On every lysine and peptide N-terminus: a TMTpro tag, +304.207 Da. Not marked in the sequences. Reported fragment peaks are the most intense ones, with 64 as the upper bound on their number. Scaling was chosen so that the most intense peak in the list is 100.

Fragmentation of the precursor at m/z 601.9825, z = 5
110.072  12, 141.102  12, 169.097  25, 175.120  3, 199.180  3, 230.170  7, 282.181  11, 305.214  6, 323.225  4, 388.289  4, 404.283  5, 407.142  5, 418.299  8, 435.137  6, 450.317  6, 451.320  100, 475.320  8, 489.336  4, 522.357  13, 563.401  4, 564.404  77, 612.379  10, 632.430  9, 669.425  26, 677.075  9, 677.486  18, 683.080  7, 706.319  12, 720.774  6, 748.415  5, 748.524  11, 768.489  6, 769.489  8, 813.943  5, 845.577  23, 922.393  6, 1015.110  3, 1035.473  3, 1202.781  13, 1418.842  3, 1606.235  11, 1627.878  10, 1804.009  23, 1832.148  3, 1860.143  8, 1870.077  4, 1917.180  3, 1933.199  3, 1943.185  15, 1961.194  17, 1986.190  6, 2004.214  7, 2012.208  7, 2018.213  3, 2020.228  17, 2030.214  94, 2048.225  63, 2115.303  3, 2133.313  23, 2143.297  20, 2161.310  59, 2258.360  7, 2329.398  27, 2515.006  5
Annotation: 451.320 is y1+; 564.404 is y2+; 677.486 is y3+; 748.524 is y4+; 845.577 is y5+; 404.283 is b1+; 475.320 is b2+; 612.379 is b3+; 1860.143 is b12+; 1961.194 is b13+; 2048.225 is b14+; 2161.310 is b15+; 2258.360 is b16+; 2329.398 is b17+; 1943.185 is b13-H2O+; 2030.214 is b14-H2O+; 2143.297 is b15-H2O+; 1832.148 is a12+; 1933.199 is a13+; 2020.228 is a14+; 2133.313 is a15+; 141.102 is int PA-CO; 169.097 is int PA; 282.181 is int IPA; 110.072 is imm(H); 305.214 is tag ion
Best candidate: VAHPIRPKPPSATSIPAILK
Assignment confidence: 0.99
Not ruled out: none found
Modified residues: only the fixed ones
Formula: C121[13C]21H240N30[15N]6O33
Mass error: +0.9 ppm
Bonds covered: 11 of 19
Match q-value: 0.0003
Species: Mus musculus
Observed mass: 3004.876 Da
Order not fixed by the main ion series: P4-A12

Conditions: Origin (species): Mus musculus. Tissue pulverised in liquid nitrogen; whole-tissue lysate in Laemmli buffer or low-soluble fraction after SDS/water washes; S-Trap trypsin digestion, TMT16plex labelling, high-pH RP fractionation; nano-LC C18 on Orbitrap Fusion Lumos, positive DDA. Sample details: strain: C57BL/6J; genotype: wild type; mixed in run: ages 6, 15, 24 and 30 months. For digestion, trypsin was used. Instrument for these spectra: Orbitrap Fusion Lumos.